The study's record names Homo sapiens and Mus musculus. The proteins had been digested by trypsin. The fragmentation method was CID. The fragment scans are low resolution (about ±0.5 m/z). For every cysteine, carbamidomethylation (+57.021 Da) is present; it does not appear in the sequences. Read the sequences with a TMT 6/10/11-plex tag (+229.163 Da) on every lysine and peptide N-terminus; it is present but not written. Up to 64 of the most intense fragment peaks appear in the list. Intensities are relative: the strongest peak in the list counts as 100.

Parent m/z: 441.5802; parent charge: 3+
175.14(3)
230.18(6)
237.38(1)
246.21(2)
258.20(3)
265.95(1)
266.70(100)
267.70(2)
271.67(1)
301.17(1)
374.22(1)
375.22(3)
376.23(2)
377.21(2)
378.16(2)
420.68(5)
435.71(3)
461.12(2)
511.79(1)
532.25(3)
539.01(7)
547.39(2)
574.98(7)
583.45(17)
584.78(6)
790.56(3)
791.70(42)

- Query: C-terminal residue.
  R (arginine).

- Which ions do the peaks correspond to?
  175.14 is y1 | 791.70 is y5 | 574.98 is b7++ | 266.70 is y2++ or b3++ | 435.71 is parent-H2O+++

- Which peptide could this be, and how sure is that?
    ACASGDKR: 98%

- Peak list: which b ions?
  b7.

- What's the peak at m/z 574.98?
  The peak at m/z 574.98 is assigned to b7++, which represents the first 7 residues (ACASGDK), charge 2+.